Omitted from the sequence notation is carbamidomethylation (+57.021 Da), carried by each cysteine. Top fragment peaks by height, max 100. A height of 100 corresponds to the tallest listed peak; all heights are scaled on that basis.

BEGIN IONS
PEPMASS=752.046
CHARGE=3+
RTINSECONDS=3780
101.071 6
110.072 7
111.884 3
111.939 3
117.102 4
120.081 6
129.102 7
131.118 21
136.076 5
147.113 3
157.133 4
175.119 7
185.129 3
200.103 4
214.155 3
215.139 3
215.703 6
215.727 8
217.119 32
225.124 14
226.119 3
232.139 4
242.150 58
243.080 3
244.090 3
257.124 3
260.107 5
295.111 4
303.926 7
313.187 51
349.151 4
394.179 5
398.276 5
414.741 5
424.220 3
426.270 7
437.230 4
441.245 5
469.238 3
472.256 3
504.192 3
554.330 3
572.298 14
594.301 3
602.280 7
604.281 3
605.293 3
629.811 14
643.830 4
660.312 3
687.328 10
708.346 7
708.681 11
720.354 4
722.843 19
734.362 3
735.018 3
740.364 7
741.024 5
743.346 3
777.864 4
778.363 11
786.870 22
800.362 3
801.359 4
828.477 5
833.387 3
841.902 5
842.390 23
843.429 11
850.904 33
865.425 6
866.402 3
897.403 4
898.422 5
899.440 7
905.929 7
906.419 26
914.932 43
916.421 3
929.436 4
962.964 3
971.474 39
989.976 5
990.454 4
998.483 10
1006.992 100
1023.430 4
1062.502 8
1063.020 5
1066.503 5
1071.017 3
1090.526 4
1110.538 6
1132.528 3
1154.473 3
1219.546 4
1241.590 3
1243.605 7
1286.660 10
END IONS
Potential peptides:
* IQALQQQADDAEDRAQGLQR: firm
PTMs: none
Molecular formula: C91H152N32O35
Theoretical neutral mass: 2253.1098 Da
Bonds covered: 13 of 19
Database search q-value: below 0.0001
From protein: Tropomyosin alpha-4 chain (Tpm4, Q6IRU2)
Residues: 14-33
Precursor neutral mass: 2253.116 Da
Fragment assignments: 101.071 (imm Q) | 157.133 (int. AL-CO) | 175.119 (y1+) | 185.129 (int. AL) | 200.103 (int. QA) | 214.155 (a2+) | 225.124 (b2-NH3+) | 242.150 (b2+) | 257.124 (int. QQ) | 313.187 (b3+) | 398.276 (a4+) | 414.741 (y7++) | 426.270 (b4+) | 441.245 (int. QALQ) | 472.256 (y8++) | 554.330 (b5+) | 572.298 (y10++) | 629.811 (y11++) | 687.328 (y12++) | 722.843 (y13++) | 777.864 (y14-H2O++) | 778.363 (y14-NH3++) | 786.870 (y14++) | 828.477 (y7+) | 841.902 (y15-H2O++) | 842.390 (y15-NH3++) | 850.904 (y15++) | 905.929 (y16-H2O++) | 906.419 (y16-NH3++) | 914.932 (y16++) | 962.964 (y17-NH3++) | 971.474 (y17++) | 998.483 (y18-NH3++) | 1006.992 (y18++) | 1062.502 (y19-NH3++) | 1071.017 (y19++) | 1241.590 (y11-NH3+)

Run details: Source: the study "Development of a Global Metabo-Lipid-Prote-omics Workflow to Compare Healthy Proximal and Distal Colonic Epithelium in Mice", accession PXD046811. The sample material stems from Mus musculus. Conditions of this sample: genotype: wild type; health: healthy. Protease: trypsin. Fragmentation was carried out by HCD, with Q Exactive HF-X as the instrument.